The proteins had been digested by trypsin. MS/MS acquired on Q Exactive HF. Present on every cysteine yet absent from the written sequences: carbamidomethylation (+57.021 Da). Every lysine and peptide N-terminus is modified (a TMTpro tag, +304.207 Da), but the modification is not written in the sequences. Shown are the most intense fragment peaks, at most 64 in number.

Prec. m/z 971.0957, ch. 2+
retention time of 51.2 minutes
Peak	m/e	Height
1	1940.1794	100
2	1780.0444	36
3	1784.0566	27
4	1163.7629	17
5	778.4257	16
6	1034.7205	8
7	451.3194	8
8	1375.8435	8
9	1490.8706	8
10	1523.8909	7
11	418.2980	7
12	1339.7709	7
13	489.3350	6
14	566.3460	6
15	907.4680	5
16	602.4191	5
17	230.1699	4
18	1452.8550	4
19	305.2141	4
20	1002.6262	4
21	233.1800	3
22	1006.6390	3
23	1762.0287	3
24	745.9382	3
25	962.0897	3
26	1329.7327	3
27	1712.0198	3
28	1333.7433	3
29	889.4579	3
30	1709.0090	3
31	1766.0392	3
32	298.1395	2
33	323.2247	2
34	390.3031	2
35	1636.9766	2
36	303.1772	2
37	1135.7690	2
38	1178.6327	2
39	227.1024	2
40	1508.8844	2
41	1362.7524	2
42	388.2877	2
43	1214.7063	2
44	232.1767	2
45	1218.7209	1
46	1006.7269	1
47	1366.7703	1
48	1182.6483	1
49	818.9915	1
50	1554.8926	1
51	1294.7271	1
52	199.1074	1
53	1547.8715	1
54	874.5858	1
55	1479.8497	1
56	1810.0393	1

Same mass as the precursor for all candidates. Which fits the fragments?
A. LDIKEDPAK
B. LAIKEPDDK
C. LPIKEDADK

Best fit: B

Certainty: high, 99%
Fragment ions: 305.21 is intact tag; 390.30 is a1; 418.30 is b1; 451.32 is y1; 489.34 is b2; 566.35 is y2; 602.42 is b3; 745.94 is b8 2+; 778.43 is y4; 889.46 is y5-H2O; 907.47 is y5; 962.09 is p-H2O 2+; 1006.73 is a4; 1034.72 is b4; 1135.77 is a5; 1163.76 is b5; 1339.77 is y6; 1375.84 is b7; 1452.86 is y7; 1490.87 is b8; 1523.89 is y8